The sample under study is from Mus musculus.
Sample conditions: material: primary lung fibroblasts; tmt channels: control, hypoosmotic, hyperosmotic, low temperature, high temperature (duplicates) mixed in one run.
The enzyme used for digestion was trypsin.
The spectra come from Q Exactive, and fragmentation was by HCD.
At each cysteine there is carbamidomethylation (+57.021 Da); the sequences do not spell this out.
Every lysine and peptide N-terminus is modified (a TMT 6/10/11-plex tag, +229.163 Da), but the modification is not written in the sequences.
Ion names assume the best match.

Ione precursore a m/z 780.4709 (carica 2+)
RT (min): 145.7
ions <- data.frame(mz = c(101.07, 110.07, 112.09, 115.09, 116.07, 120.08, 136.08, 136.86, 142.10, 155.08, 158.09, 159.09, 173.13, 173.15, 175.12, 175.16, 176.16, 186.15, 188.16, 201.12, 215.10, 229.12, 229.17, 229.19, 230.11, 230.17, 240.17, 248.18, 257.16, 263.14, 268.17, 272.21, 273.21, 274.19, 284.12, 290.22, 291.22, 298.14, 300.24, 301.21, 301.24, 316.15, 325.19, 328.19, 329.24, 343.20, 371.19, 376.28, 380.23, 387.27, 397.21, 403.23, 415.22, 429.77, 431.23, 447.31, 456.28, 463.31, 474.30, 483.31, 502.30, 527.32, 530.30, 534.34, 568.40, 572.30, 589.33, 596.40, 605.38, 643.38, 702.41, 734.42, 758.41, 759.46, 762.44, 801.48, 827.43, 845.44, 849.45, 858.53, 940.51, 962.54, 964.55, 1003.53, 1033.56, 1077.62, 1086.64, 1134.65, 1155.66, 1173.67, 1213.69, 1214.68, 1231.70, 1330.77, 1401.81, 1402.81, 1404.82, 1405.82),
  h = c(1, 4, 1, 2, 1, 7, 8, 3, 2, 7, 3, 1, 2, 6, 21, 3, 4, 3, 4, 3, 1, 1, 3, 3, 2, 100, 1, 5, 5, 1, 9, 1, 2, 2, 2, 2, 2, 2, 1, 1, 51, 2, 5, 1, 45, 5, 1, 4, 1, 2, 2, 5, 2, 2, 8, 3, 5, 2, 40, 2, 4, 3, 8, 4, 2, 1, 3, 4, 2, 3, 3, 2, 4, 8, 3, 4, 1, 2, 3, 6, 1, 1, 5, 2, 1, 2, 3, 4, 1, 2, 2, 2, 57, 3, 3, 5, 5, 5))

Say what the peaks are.
| m/z | ion |
|---|---|
| 112.09 | immonium R-17 |
| 136.08 | immonium Y |
| 155.08 | internal-PG |
| 158.09 | y1-17 |
| 173.13 | internal-SI-28 |
| 175.12 | y1 |
| 201.12 | internal-SI |
| 229.12 | internal-ID |
| 230.17 | tag ion |
| 257.16 | y2-17 |
| 263.14 | internal-YV |
| 268.17 | internal-PGL |
| 274.19 | y2 |
| 298.14 | internal-IDS-18 |
| 301.24 | a1 |
| 316.15 | internal-IDS |
| 328.19 | internal-VID |
| 329.24 | b1 |
| 343.20 | y6-17^2 |
| 387.27 | y3 |
| 415.22 | internal-VIDS |
| 431.23 | internal-PGLY |
| 474.30 | y4 |
| 483.31 | b3 |
| 530.30 | internal-PGLYV |
| 568.40 | a4 |
| 572.30 | y5-17 |
| 589.33 | y5 |
| 596.40 | b4 |
| 643.38 | internal-PGLYVI |
| 702.41 | y6 |
| 759.46 | b5 |
| 801.48 | y7 |
| 858.53 | b6 |
| 964.55 | y8 |
| 1077.62 | y9 |
| 1086.64 | b8 |
| 1134.65 | y10 |
| 1155.66 | b9-18 |
| 1173.67 | b9 |
| 1213.69 | y11-18 |
| 1214.68 | y11-17 |
| 1231.70 | y11 |

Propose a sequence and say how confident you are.
VPGLYVIDSIVR
Confidence: 99%

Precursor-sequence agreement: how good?
Since the calculated m/z is 780.4716, the error works out to -0.8 ppm.